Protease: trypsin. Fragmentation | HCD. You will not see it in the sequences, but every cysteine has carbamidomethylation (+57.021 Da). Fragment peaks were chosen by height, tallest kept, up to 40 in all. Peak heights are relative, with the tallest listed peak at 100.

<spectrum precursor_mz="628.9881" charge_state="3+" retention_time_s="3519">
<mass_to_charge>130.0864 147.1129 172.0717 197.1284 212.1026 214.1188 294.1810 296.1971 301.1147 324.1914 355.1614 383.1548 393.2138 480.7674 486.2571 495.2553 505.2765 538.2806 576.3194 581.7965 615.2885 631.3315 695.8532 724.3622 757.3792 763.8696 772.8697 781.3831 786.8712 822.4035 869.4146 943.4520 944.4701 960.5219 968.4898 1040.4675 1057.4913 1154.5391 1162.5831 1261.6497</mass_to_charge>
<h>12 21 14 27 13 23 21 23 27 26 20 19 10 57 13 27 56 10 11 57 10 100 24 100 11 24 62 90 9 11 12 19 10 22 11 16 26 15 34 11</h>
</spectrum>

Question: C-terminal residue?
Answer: Lysine (K).

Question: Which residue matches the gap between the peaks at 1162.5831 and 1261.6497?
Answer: The spacing comes out at 99.0666. That corresponds to valine (V), residue mass 99.0684.

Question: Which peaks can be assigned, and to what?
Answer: y13^2+ 724.3622, y11^2+ 631.3315, y14^2+ 781.3831, y14-NH3^2+ 772.8697, y8^2+ 480.7674, y10^2+ 581.7965, y4 505.2765, y10 1162.5831, a2 197.1284, internal-NGE 301.1147, b5 495.2553, b3 324.1914, y12^2+ 695.8532, a3 296.1971, internal-VN 214.1188, y8 960.5219, y1 147.1129, y2 294.1810, internal-NG 172.0717, internal-PN 212.1026, y1-NH3 130.0864, y15-NH3^2+ 822.4035, y11 1261.6497, y5 576.3194, y9^2+ 538.2806

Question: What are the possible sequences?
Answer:
1. (pyro)-QLVNGEVSDERVAPNFK: high

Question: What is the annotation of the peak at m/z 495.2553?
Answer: m/z 495.2553 is b5: the first 5 residues (QLVNG), charge 1+.

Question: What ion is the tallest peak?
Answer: m/z: 724.3622 | Ion: y13^2+ | Description: the last 13 residues (GEVSDERVAPNFK), charge 2+